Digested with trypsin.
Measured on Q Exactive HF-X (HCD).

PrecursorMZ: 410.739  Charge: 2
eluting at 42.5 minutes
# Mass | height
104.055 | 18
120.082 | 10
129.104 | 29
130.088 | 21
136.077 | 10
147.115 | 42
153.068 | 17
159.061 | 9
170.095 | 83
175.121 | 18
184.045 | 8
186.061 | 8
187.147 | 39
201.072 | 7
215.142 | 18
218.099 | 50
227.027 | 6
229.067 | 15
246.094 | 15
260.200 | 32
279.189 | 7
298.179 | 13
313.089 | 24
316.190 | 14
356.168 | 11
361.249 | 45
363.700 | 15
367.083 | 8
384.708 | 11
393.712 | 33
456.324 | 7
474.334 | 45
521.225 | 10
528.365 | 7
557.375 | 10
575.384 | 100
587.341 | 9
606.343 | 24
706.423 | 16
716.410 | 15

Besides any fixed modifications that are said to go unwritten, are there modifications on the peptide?
No.

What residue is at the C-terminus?
Lysine, i.e. K.

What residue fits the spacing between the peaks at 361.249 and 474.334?
Delta = 113.085; match: leucine or isoleucine (L/I) (residue mass 113.084).

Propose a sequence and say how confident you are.
* NMTLTLK [99%]

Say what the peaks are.
575.384 y5+; 218.099 a2+; 361.249 y3+; 474.334 y4+; 147.115 y1+; 187.147 internal TL-CO; 260.200 y2+; 129.104 y1-H2O+; 130.088 y1-NH3+; 104.055 immonium M; 215.142 internal TL; 706.423 y6+; 246.094 b2+; 229.067 b2-NH3+; 316.190 internal TLT; 298.179 internal TLT-H2O; 557.375 y5-H2O+; 456.324 y4-H2O+; 279.189 y5-H2O++

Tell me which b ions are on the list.
b2.

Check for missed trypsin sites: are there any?
None.

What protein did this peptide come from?
ABC transporter permease (KII88_05400, A0AB35G005, Leuconostoc gelidum), residues 224 to 230 (shared; other genes: 1).